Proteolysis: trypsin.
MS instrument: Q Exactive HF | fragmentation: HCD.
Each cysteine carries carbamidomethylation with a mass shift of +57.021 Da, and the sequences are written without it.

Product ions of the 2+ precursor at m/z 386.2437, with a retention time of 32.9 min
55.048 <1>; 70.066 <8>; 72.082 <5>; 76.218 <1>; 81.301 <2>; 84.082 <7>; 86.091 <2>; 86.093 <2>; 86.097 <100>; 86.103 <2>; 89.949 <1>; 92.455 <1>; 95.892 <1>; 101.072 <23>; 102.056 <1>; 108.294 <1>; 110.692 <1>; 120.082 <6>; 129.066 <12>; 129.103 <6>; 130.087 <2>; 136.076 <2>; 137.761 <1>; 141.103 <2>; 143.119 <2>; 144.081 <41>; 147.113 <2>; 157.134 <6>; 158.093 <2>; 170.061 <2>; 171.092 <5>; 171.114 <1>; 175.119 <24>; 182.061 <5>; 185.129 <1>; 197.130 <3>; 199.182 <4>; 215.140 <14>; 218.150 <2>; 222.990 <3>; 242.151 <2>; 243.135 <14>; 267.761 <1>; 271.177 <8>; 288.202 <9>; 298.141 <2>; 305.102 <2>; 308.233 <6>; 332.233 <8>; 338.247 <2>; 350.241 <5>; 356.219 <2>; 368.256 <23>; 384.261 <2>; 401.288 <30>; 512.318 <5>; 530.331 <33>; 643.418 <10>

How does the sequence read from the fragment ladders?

In neutral form, the 2+ precursor at m/z 386.2437 has a mass of 770.473 Da.

y fragments, read from the C-terminus, starting with one water and one proton (19.018):
y1 175.119: +156.101 = R
y2 288.202: +113.083 = L/I
y3 401.288: +113.086 = L/I
y4 530.331: +129.043 = E
y5 643.418: +113.087 = L/I
End of the y ladder to MH+: 128.06 = maybe Q, or A + G; order not shown

The b ladder begins at 1.007 (a proton) and is read from the N-terminus:
b ion 129.066: +128.059 = maybe Q, or A + G; order not shown
b ion 242.151: +113.085 = L/I

Together the steps give {128.059}LELLR, with each open stretch written as its mass. I and L are not distinguished.

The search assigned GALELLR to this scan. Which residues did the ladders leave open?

128.059 Da is GA, whose residues add up to 128.059.
Whole peptide: calculated 770.465 Da, measured 770.473.

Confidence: high
Assignments:
* 86.10 = L/I immonium
* 530.33 = y4
* 401.29 = y3
* 175.12 = y1
* 101.07 = a2
* 243.14 = internal-LE
* 215.14 = internal-LE-28
* 129.07 = b2
* 643.42 = y5
* 288.20 = y2
* 271.18 = y2-17
* 157.13 = internal-AL-28
* 512.32 = y4-18
* 242.15 = b3
* 356.22 = internal-LEL
* 158.09 = y1-17
* 384.26 = y3-17
* 102.06 = E immonium
* 185.13 = internal-AL